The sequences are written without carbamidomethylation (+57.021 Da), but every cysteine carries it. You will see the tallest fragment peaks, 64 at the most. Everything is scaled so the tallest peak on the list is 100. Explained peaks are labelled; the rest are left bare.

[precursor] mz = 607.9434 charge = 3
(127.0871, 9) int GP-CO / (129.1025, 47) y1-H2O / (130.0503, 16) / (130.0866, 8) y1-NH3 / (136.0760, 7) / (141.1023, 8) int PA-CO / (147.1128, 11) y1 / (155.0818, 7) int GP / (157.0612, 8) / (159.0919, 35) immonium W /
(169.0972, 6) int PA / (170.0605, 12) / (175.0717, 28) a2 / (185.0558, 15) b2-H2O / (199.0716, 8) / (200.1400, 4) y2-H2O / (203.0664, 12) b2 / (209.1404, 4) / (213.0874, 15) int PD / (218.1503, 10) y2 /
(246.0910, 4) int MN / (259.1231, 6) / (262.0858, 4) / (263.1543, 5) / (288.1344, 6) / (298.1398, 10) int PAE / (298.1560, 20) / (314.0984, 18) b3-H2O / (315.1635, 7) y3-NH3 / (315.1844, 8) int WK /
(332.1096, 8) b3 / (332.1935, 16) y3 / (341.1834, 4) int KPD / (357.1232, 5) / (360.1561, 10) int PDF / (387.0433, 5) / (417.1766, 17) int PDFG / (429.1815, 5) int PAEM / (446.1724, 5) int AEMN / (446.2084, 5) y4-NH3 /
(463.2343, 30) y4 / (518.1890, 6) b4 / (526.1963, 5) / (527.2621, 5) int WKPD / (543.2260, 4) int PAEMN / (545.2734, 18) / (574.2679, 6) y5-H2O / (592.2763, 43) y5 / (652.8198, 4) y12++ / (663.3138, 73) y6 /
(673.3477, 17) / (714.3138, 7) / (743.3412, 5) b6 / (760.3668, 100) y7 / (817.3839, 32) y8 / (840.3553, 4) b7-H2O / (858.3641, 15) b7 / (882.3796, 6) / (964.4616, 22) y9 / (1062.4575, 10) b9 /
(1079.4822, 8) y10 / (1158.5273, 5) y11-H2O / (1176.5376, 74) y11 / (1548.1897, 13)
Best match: DSEWKPDFGPAEMNAK
Probability: 0.99
Lower-ranked matches: none in contention
Mods: none; Formula: C80H116N20O27S; Monoisotopic mass: 1820.8039 Da; Precursor mass error: +2.4 ppm; Bonds covered: 14 of 15; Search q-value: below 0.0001; Protein match: glutamate formimidoyltransferase (ftcD, A0A0B7GVZ6); Residues: 153-168; Residues whose order the peaks leave open: D1-S2

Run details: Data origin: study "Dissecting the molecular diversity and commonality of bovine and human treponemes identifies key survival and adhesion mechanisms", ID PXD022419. Recorded for this sample: organism: Treponema phagedenis; material: cell pellet. The proteins had been digested by trypsin. The experiment used Q Exactive as its mass spectrometer.